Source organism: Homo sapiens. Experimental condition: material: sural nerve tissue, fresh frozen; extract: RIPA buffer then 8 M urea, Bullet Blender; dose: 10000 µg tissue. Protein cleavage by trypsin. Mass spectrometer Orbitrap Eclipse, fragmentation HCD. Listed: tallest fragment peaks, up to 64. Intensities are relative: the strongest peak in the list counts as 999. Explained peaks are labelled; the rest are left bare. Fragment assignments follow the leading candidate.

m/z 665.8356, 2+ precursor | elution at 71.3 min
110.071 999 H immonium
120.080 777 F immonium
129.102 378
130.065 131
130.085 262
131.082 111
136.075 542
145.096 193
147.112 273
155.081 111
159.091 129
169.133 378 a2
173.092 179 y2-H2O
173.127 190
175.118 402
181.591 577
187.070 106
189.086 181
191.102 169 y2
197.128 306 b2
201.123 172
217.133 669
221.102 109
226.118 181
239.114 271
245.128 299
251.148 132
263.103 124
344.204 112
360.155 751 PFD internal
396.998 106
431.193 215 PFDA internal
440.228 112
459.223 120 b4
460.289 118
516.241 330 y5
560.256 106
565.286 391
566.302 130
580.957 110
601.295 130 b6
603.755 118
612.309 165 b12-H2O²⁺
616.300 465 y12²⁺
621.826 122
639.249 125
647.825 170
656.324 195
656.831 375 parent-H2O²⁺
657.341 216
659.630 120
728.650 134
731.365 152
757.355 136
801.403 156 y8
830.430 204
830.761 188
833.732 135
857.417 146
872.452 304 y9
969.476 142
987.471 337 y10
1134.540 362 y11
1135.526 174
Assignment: VPFDAATLHTSTA (99%)
PTMs: none
Chemical formula: C59H91N15O20
Error: +0.1 ppm
Matched intensity: 41%
Bonds covered: 8 of 12
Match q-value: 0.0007
Neutral mass: 1329.657 Da
Residues the ladder does not order: T7-L8, H9-S11, T12-A13